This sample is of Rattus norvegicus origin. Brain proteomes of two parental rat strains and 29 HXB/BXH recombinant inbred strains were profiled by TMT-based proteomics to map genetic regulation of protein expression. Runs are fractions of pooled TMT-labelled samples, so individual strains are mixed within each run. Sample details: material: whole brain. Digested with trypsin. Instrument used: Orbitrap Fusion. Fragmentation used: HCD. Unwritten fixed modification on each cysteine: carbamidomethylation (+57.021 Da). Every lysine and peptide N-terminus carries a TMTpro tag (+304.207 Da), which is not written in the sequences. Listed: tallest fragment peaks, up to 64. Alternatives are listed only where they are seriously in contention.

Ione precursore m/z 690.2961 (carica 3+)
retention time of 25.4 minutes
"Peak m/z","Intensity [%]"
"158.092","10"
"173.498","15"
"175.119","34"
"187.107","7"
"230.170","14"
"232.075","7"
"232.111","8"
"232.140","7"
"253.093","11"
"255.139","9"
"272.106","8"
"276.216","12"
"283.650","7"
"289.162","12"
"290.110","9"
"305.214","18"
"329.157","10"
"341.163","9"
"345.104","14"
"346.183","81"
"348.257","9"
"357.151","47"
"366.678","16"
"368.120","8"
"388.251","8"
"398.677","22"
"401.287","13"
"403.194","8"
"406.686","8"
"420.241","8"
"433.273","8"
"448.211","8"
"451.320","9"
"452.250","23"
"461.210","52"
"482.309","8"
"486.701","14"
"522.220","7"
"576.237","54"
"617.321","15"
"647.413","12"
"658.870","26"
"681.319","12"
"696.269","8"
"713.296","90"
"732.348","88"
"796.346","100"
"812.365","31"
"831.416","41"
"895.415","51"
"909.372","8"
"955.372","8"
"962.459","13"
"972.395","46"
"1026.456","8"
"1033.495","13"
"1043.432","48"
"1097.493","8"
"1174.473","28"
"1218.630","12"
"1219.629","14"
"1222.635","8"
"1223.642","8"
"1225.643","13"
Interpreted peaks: y1 at 175.119; y2 at 232.140; y3 at 346.183; y4 at 461.210; y5 at 576.237; y6 at 713.296; y6^2+ at 357.151; y7 at 812.365; y7^2+ at 406.686; y8 at 972.395; y8^2+ at 486.701; y9 at 1043.432; y9^2+ at 522.220; y10 at 1174.473; b1 at 452.250; b4 at 681.319; b5 at 796.346; b6 at 895.415; b7 at 1026.456; b8 at 1097.493; y1-NH3 at 158.092; y3-NH3 at 329.157; y6-NH3 at 696.269; y8-NH3 at 955.372; b4-CH4SO at 617.321; b5-CH4SO at 732.348; b6-CH4SO at 831.416; b7-CH4SO at 962.459; b8-CH4SO at 1033.495; int. AC at 232.075; int. HD at 253.093; int. DDN at 345.104; int. HDD at 368.120; cleaved tag at 305.214
Peptide matches:
#1 M[+15.9949]GGDDVMACVHDDNGR [0.99]
Modifications: oxidation on M1; Precursor error: -3.3 ppm; Matched intensity: 76%; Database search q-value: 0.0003; Precursor neutral mass: 2067.866 Da; Residues whose order the peaks leave open: G2-D4